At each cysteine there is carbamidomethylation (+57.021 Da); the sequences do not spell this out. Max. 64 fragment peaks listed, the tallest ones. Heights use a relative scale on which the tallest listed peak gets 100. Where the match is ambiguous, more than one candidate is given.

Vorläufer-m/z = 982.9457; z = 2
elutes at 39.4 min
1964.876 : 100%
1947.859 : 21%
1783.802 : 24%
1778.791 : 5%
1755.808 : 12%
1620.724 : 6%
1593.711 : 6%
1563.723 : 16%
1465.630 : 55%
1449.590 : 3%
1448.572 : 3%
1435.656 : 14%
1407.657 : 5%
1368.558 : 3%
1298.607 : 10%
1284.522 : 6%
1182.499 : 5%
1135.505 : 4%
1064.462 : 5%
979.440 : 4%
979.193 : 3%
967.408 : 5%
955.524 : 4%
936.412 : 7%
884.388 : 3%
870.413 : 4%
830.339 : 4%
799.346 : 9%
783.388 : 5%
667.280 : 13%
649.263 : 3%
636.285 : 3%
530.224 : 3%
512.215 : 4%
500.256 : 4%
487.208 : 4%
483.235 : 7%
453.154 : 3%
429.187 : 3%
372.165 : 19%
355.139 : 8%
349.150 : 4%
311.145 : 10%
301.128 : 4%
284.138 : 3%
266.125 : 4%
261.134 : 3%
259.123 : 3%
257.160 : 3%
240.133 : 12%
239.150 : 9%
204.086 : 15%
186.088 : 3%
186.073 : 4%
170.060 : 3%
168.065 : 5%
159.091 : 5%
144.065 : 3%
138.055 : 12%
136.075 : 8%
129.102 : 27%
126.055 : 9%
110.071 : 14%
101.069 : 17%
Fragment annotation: precursor at 1964.876, y11 at 1465.630, b14 at 1783.802, b3 at 372.165, imm. Q at 101.069, b12 at 1563.723, imm. H at 110.071, b11 at 1435.656, y5 at 667.280, a14 at 1755.808, b10 at 1298.607, internal PWSQHY at 799.346, imm. Y at 136.075, b3-NH3 at 355.139, b4-NH3 at 483.235, b13 at 1620.724, y12 at 1593.711, y14 at 1778.791, y7 at 967.408, imm. W at 159.091, y9 at 1182.499, a11 at 1407.657, b6 at 783.388, y4-H2O at 512.215, b7 at 870.413, b4 at 500.256, internal QGY at 349.150, y6 at 830.339, internal PWSQH at 636.285, y4 at 530.224, y10 at 1368.558, internal QHY at 429.187, y11-NH3 at 1448.572
Call: WGQKPWSQHYHQGYY
Conf.: 99%
PTMs: none | Molecular formula: C94H117N25O23 | Calculated monoisotopic mass: 1963.8754 Da | Error: +0.7 ppm | Explained intensity: 66% | Backbone bonds with an ion: 13 of 14 | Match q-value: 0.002 | Neutral mass: 1963.877 Da | Order taken from the database: G2-Q3

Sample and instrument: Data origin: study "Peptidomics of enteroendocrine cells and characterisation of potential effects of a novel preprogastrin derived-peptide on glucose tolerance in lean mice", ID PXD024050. The biological material was derived from Mus musculus. Peptidomics of mouse enteroendocrine cells (FACS-purified NeuroD1/YFP-positive cells), gastrointestinal tissue and primary intestinal culture supernatants to identify novel gut-derived peptides. Designs include regional comparison along the gut, basal versus forskolin/IBMX/glucose-stimulated secretion, and lean versus high fat diet-fed mice. Selected candidate peptides were then tested in vivo for effects on glucose tolerance. Note that the peptides were measured with no protease digestion. Spectra were acquired on Q Exactive.